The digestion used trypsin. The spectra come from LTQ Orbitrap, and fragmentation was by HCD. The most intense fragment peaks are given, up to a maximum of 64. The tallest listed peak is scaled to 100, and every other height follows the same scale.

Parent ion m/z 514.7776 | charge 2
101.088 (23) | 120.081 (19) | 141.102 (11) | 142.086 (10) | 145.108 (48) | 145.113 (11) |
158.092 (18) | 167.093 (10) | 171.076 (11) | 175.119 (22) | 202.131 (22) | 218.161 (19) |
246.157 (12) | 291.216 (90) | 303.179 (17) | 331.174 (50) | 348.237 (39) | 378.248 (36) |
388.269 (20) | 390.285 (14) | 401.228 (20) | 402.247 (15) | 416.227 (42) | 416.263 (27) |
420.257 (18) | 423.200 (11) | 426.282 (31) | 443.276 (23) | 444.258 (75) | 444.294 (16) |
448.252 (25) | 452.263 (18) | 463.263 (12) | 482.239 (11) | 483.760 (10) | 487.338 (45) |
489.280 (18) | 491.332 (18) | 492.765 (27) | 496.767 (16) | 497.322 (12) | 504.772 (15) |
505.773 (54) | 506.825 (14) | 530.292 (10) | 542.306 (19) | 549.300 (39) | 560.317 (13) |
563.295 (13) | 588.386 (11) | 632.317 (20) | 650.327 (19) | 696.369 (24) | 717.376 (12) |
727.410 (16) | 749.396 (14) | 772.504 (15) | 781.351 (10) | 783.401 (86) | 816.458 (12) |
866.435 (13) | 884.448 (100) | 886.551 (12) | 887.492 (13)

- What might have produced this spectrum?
  [iTRAQ4plex]-TSFTSVSR (prob. 99%)

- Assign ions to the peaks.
  120.081 [immonium F], 145.108 [intact tag], 158.092 [y1-NH3], 175.119 [y1], 218.161 [a1], 246.157 [b1], 448.252 [y4], 452.263 [a3], 505.773 [parent-H2O²⁺], 549.300 [y5], 563.295 [b4-H2O], 650.327 [b5-H2O], 696.369 [y6], 749.396 [b6-H2O], 783.401 [y7]